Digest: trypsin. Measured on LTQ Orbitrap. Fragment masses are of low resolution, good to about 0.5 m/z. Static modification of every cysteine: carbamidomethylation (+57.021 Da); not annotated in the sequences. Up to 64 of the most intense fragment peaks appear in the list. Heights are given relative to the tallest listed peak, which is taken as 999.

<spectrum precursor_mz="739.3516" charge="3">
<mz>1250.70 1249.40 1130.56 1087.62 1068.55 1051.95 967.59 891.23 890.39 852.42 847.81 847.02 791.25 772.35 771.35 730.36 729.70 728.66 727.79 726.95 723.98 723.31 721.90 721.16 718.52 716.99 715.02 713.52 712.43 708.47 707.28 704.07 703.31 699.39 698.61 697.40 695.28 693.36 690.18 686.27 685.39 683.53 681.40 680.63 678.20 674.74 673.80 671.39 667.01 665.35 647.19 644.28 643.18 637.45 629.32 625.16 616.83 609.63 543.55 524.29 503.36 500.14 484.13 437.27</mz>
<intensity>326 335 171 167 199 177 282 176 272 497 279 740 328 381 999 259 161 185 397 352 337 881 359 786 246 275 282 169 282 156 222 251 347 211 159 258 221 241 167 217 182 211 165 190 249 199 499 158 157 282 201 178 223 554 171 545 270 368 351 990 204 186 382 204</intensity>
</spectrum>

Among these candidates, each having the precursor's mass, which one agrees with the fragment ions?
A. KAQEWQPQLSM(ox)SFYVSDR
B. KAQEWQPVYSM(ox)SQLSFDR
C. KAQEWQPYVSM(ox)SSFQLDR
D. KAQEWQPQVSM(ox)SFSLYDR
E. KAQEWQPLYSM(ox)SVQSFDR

Option B: KAQEWQPVYSM(ox)SQLSFDR.

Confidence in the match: secure, 99%
Fragment ions: 437.27 [y3 +FDR] | 524.29 [y4 +S] | 637.45 [y5 +L] | 852.42 [y7 +SQ] | 543.55 [y9 2+ +SM(ox)] | 1249.40 [y10 +Y] | 625.16 [y10 2+] | 723.31 [y12 2+ +PV] | 643.18 [b5] | 771.35 [b6 +Q] | 967.59 [b8 +PV] | 1130.56 [b9 +Y] | 609.63 [b10 2+ +S] | 847.02 [b14 2+] | 890.39 [b15 2+ +S] | 772.35 [b6 iso1]